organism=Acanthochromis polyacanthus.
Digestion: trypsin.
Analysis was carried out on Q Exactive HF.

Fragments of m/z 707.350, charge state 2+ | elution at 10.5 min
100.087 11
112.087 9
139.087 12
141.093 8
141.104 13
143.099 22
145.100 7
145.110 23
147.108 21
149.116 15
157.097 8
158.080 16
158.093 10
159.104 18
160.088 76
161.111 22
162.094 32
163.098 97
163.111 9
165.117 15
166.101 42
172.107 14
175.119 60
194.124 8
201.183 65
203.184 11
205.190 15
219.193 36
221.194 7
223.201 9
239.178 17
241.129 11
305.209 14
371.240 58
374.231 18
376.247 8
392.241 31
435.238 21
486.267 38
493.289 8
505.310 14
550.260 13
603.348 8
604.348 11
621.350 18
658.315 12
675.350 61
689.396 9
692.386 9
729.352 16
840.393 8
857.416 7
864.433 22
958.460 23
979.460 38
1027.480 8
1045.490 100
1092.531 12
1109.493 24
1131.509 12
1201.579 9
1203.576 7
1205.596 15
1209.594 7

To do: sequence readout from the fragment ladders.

Precursor: m/z 707.350; charge: 2+; neutral mass: 1412.685 Da.

The y-ion series, read from the C-terminus, with a start of 19.018 (water plus a proton):
y1 175.119: +156.101 = R
y3 435.238: +260.119 = possibly L/I + M(+15.99), or P + Y (order not shown)
y4 550.260: +115.022 = D
What remains between the final y ion and the whole peptide (MH+)? 863.43 = a gap that this step does not resolve

b ions in order from the N-terminus, measured from a proton (1.007):
b1 392.241: +391.234 = S with the terminal +304.21
b2 493.289: +101.048 = T
b3 621.350: +128.061 = Q
b4 692.386: +71.036 = A
b6 864.433: +172.047 = possibly D + G (order not shown)
b7 979.460: +115.027 = D
b8 1092.531: +113.071 = L/I
Whole peptide (MH+, less water) minus the last b ion: 303.15 = possibly F + R, or M(+15.99) + R (order not shown)

From b 1092.531, y 175.119 and the neutral mass: 147.05 = M(+15.99)

Combined: (+304.21)-STQA[gap 172.047]DLM(+15.99)R. These steps give only the mass of each gap. Read L as L or I.

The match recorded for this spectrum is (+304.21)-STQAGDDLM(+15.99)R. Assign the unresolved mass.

- GD: calculated 172.048, observed 172.047
The peptide's calculated mass is 1412.687 Da.

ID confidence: 0.99
Fragment assignments:
| m/z | ion |
|---|---|
| 112.087 | immonium R-17 |
| 158.093 | y1-17 |
| 175.119 | y1 |
| 305.209 | whole tag |
| 371.240 | y3-64 |
| 392.241 | b1 |
| 435.238 | y3 |
| 486.267 | y4-64 |
| 493.289 | b2 |
| 550.260 | y4 |
| 603.348 | b3-18 |
| 621.350 | b3 |
| 658.315 | y6-64 |
| 675.350 | b4-17 |
| 692.386 | b4 |
| 729.352 | y7-64 |
| 864.433 | b6 |
| 958.460 | y9-64 |
| 979.460 | b7 |
| 1092.531 | b8 |